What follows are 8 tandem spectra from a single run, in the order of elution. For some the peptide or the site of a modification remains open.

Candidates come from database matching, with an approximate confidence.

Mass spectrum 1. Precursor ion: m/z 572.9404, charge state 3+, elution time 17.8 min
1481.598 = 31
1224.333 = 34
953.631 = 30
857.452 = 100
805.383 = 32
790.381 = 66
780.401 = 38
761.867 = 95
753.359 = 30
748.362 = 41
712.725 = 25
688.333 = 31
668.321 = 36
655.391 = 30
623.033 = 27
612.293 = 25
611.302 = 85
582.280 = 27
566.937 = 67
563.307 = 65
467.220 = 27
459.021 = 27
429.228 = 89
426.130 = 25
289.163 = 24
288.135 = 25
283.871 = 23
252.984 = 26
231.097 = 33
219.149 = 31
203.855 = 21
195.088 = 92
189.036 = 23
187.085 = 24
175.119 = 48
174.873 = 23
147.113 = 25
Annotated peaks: 175.12 = y1 | 195.09 = b2 | 289.16 = y2 | 566.94 = parent-H2O+++ | 582.28 = b12++ | 611.30 = y5 | 612.29 = b7 | 688.33 = y13++ | 753.36 = y14-NH3++ | 761.87 = y14++ | 790.38 = y15++ | 805.38 = y6
Peptide: HGFGGVGQATH(+57.02)GQHNR (35%); or HGFGGVGQATHGQH(+57.02)NR (20%)

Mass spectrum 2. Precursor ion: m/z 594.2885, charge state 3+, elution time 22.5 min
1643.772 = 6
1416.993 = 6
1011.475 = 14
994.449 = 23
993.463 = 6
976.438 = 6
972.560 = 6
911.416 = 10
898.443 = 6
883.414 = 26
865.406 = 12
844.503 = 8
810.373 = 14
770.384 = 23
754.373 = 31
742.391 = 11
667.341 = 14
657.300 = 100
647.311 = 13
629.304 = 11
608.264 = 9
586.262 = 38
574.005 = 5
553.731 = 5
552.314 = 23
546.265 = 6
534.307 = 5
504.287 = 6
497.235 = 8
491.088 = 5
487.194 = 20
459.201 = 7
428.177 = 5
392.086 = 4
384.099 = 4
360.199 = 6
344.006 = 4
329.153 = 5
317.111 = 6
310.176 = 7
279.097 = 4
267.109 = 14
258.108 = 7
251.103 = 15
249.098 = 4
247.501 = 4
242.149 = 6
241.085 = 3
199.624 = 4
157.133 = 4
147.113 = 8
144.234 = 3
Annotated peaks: 147.11 = y1 | 242.15 = internal-LQ | 249.10 = b2-H2O | 258.11 = internal-QE | 267.11 = b2 | 310.18 = y2 | 317.11 = internal-SN(+0.98)N | 329.15 = b6++ | 459.20 = a4 | 487.19 = b4 | 497.24 = y8-H2O++ | 534.31 = y4-H2O | 552.31 = y4 | 586.26 = b5 | 629.30 = a6 | 657.30 = b6 | 667.34 = y5 | 742.39 = a7 | 754.37 = y6 | 770.38 = b7 | 865.41 = y7-H2O | 883.41 = y7 | 898.44 = b8 | 993.46 = y8-H2O | 994.45 = y8-NH3 | 1011.48 = y8
Peptide: HEGYVALQESN(+0.98)NKYK (95%)
Precursor mass error: +0.5 ppm | Protein match: YD repeat-containing protein (Fjoh_3729, A5FDH8)

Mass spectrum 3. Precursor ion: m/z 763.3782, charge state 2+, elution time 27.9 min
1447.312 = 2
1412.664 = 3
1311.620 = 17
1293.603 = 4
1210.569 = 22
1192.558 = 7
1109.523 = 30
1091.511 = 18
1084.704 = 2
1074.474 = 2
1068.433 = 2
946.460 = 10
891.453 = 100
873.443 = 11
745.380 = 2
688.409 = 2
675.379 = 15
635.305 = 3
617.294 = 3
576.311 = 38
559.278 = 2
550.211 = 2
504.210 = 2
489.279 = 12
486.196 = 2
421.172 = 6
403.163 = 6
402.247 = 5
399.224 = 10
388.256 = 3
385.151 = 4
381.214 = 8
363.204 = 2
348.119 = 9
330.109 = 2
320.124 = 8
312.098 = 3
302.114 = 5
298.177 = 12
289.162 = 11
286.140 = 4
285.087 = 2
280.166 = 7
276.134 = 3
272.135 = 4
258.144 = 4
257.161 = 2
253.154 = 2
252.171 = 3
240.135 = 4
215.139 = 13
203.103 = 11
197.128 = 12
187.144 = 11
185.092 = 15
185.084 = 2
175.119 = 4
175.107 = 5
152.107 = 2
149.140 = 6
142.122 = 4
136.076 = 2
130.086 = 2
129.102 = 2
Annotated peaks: 175.11 = internal-TT-CO | 175.12 = y1 | 185.09 = internal-TT-H2O | 187.14 = a2 | 197.13 = b2-H2O | 203.10 = internal-TT | 215.14 = b2 | 272.14 = y2-NH3 | 289.16 = y2 | 298.18 = b3-H2O | 302.11 = internal-TW(+31.99)-H2O | 320.12 = internal-TW(+31.99) | 330.11 = internal-W(+31.99)E-H2O | 348.12 = internal-W(+31.99)E | 399.22 = b4-H2O | 402.25 = y3 | 403.16 = internal-TTW(+31.99)-H2O | 421.17 = internal-TTW(+31.99) | 489.28 = y4 | 550.21 = internal-TTW(+31.99)E | 576.31 = y5 | 617.29 = b5-H2O | 635.31 = b5 | 675.38 = y6 | 745.38 = y7-NH3 | 873.44 = y8-H2O | 891.45 = y8 | 1091.51 = y9-H2O | 1109.52 = y9 | 1192.56 = y10-H2O | 1210.57 = y10 | 1293.60 = y11-H2O | 1311.62 = y11 | 1412.66 = y12
Peptide: LTTTW(+31.99)ESVSSINR (90%)
Precursor mass error: -0.1 ppm | Protein match: Proprotein convertase, P (Fjoh_0798, A5FLU4)

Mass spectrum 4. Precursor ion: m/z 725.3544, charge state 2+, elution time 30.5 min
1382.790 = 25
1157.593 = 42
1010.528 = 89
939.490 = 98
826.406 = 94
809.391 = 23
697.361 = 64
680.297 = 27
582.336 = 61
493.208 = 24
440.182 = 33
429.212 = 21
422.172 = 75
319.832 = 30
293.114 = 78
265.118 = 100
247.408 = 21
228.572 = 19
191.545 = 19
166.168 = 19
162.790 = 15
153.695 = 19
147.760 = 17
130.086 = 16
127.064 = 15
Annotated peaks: 130.09 = y1-NH3 | 265.12 = a2 | 293.11 = b2 | 422.17 = b3-H2O | 440.18 = b3 | 493.21 = b4-H2O | 582.34 = y5 | 697.36 = y6 | 826.41 = y7 | 939.49 = y8 | 1010.53 = y9 | 1157.59 = y10
Peptide: EYFALEN(+0.98)GQHLK (98%)
Precursor mass error: +0.4 ppm | Protein match: YD repeat protein (Fjoh_0606, A5FMC0)

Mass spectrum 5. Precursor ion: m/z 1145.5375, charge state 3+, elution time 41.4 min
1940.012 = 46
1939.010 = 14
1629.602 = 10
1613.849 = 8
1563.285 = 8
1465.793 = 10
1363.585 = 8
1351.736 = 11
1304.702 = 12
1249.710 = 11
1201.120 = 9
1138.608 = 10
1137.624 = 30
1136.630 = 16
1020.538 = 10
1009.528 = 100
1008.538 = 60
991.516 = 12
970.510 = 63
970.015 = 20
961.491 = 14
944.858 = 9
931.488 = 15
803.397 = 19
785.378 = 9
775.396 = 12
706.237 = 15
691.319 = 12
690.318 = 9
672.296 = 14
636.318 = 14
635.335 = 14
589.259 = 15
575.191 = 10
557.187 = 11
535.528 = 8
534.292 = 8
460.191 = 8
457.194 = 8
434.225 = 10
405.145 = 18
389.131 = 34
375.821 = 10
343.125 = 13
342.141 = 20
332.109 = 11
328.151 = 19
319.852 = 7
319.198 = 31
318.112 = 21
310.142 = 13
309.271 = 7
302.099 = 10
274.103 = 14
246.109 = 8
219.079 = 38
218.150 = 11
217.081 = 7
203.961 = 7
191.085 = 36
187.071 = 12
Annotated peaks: 191.09 = a2 | 218.15 = y2 | 219.08 = b2 | 246.11 = internal-SSA | 274.10 = internal-GES | 302.10 = internal-DAD | 310.14 = internal-PTE-H2O | 318.11 = internal-MGE | 319.20 = y3 | 328.15 = internal-PTE | 332.11 = b3-H2O | 389.13 = b4-H2O | 405.15 = internal-MGES | 534.29 = y5 | 635.34 = y6 | 961.49 = y17-H2O++ | 970.51 = y17++ | 991.52 = y9-NH3 | 1008.54 = y9 | 1136.63 = y10 | 1249.71 = y11 | 1465.79 = y13 | 1940.01 = y17
Peptide: SMMGESDADINSSAVPTEFN(+0.98)TLKPYITTNTAK (60%); or SMMGESDADINSSAVPTEFNTLKPYITTN(+0.98)TAK (20%)

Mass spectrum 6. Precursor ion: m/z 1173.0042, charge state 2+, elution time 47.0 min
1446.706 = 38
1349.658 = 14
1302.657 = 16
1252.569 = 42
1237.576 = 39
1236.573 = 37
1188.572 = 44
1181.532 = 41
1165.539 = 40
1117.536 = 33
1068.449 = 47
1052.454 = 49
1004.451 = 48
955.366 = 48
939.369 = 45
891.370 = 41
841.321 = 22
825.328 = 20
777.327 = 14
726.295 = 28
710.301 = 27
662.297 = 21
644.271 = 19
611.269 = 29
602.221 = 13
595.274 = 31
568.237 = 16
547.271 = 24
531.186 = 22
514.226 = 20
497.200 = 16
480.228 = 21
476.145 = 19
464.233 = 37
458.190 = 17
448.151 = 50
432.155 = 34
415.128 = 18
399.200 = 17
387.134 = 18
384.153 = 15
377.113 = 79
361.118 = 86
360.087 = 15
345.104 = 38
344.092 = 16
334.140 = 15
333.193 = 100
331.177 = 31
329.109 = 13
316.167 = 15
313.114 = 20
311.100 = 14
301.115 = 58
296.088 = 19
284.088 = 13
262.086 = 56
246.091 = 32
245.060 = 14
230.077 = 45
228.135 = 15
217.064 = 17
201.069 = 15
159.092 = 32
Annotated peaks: 159.09 = imm W | 245.06 = b2-NH3 | 262.09 = b2 | 301.12 = internal-NDA | 313.11 = b3-CH4SO | 316.17 = y2-NH3 | 333.19 = y2 | 334.14 = internal-DAF | 345.10 = internal-NDD | 360.09 = b3-NH3 | 377.11 = b3 | 384.15 = b4-CH4SO | 399.20 = internal-GNNL | 448.15 = b4 | 458.19 = internal-LNDD | 464.23 = y3 | 476.15 = internal-NDDM | 595.27 = y4 | 710.30 = y5 | 825.33 = y6 | 939.37 = y7 | 1052.45 = y8 | 1165.54 = y9 | 1236.57 = y10 | 1237.58 = y10 M+1 | 1349.66 = y11
Peptide: M(+15.99)NDAFDGNNLALLNDDMMWK at M+1 (90%); or M(+15.99)NDAFDGNN(+0.98)LALLNDDMMWK (5%)
Protein match: Candidate alpha amylase Glycoside hydrolase family 13 (Fjoh_1948, A5FII4)

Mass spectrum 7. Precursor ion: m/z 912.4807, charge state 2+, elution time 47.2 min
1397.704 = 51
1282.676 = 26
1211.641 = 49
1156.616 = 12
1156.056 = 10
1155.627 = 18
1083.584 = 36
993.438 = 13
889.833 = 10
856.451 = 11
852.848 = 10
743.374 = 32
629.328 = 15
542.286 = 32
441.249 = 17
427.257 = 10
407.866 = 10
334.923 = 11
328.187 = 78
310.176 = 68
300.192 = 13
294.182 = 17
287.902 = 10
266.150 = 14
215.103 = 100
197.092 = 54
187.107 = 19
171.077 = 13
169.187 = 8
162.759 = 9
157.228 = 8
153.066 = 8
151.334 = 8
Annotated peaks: 187.11 = a2 | 197.09 = b2-H2O | 215.10 = b2 | 294.18 = y2 | 300.19 = a3 | 310.18 = b3-H2O | 328.19 = b3 | 427.26 = b4 | 441.25 = y3 | 542.29 = b5 | 629.33 = y5 | 743.37 = y6 | 856.45 = y7 | 1083.58 = y10 | 1211.64 = y12 | 1282.68 = b14 | 1397.70 = y14
Peptide: (+26.02)-TSIVDAGAGIGLNSTFFK (85%)
Precursor mass error: +0.2 ppm | Protein match: Glyceraldehyde-3-phosphate dehydrogenase (Fjoh_4590, A5FB24)

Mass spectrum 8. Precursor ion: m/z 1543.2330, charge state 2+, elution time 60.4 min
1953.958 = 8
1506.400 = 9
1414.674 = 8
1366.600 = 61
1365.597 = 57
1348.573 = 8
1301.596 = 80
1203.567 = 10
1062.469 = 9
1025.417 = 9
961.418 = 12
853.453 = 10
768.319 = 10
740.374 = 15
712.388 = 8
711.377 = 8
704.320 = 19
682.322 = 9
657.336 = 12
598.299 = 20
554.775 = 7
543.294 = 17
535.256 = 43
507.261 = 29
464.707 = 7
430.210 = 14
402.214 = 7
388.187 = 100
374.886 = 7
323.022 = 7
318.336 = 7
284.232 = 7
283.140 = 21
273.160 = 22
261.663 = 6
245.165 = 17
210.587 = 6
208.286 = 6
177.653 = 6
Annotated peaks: 245.17 = a2 | 273.16 = b2 | 283.14 = internal-PGQ | 388.19 = b3 | 430.21 = internal-PGQF | 507.26 = a4 | 535.26 = b4 | 543.29 = internal-PGQFI | 598.30 = internal-PAPGQF | 657.34 = internal-PGQFIN | 682.32 = b5 | 704.32 = y6-CH4SO | 768.32 = y6 | 961.42 = y9-CH4SO | 1025.42 = y9 | 1062.47 = y10-CH4SO | 1301.60 = y13-CH4SO | 1348.57 = y13-NH3 | 1365.60 = y13 | 1366.60 = y13 M+1 | 1414.67 = y14-CH4SO
Peptide: (+26.02)-VFDFFPAPGQFINTLPAATAADTDETM(+15.99)R (40%)

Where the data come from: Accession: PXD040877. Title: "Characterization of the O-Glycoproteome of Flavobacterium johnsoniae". Material from Flavobacterium johnsoniae UW101 was analysed. Conditions of this sample: strain: UW101; extract: SDS-PAGE gel bands, trypsin digest. The enzyme used for digestion was trypsin. Tandem mass spectra were obtained on Orbitrap Fusion Lumos.